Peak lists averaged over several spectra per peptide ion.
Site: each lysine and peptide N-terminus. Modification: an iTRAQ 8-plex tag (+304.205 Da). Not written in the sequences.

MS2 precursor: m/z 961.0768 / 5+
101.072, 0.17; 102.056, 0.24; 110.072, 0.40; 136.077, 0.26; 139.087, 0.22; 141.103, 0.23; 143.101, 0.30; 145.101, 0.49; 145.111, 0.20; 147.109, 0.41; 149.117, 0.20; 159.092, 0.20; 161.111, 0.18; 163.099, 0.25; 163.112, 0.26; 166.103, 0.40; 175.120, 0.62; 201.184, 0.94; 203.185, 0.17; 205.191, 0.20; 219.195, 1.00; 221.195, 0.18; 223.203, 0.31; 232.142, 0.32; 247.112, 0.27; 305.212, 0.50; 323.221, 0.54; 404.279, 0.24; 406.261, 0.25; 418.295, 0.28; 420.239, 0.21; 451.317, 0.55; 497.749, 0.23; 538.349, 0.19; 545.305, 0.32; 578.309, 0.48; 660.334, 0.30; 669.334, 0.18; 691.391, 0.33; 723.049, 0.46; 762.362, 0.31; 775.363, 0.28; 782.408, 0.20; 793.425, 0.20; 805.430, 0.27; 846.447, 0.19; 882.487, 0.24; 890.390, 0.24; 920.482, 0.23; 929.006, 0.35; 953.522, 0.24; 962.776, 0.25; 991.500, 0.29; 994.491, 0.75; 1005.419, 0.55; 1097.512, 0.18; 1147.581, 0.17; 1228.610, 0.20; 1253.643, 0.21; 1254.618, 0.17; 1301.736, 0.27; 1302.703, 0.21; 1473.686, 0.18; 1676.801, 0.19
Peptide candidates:
1. DSAINEGFNTAKPWADAVISNRPFAGNTGSVDDN[+0.9840]DEIQR	probable, 90%
Modifications: deamidation on N34
Elemental formula: C192[13C]14H318N58[15N]2O72
Share of listed intensity explained: 28%
Species: Escherichia coli
Fragment ions:
y1	175.120
y4	545.305
y5	660.334
y6	775.363
y7	890.390
y8	1005.419
b1	420.239
b3	578.309
b4	691.391
b5	805.430
b7	991.500
b12²⁺	929.006
b12-NH3²⁺	920.482
immonium Q	101.072
immonium E	102.056
immonium W	159.092
whole tag	305.212

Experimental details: Organism: Escherichia coli. Peptide fragmentation: HCD.